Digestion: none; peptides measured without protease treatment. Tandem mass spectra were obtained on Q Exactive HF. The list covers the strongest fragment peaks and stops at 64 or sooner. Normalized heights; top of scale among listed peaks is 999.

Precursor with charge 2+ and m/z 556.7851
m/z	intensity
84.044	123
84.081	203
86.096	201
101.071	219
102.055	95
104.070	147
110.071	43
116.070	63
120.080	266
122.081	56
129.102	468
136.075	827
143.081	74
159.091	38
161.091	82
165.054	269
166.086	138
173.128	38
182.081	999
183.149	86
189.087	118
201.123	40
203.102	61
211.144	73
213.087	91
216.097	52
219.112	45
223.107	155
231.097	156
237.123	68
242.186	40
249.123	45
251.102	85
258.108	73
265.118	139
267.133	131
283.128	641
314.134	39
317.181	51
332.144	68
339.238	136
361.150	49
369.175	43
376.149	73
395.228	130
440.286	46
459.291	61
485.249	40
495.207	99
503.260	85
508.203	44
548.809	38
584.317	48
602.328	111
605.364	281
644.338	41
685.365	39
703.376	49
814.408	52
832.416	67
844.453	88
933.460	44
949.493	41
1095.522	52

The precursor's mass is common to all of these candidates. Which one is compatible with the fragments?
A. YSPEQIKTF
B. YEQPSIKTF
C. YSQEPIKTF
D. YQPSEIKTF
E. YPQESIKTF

(C)
For the b and y ions, the match counts are 5 for A, 4 for B, 7 for C, 4 for D and 4 for E.

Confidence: 0.99
Annotation: y1 +F at 166.09 | y2 +T at 267.13 | y3 +K at 395.23 | y5 +PI at 605.36 | y8 +SQE at 949.49 | b2 +YS at 251.10 | b4 +QE at 508.20 | y2-H2O at 249.12 | y7-H2O at 844.45 | b3-H2O at 361.15 | a2 at 223.11 | int PIK at 339.24 | int PIKT at 440.29 | immonium E-H2O at 84.04 | immonium K-NH3 at 84.08 | immonium L/I at 86.10 | immonium Q at 101.07 | immonium E at 102.06 | immonium F at 120.08 | immonium Y at 136.08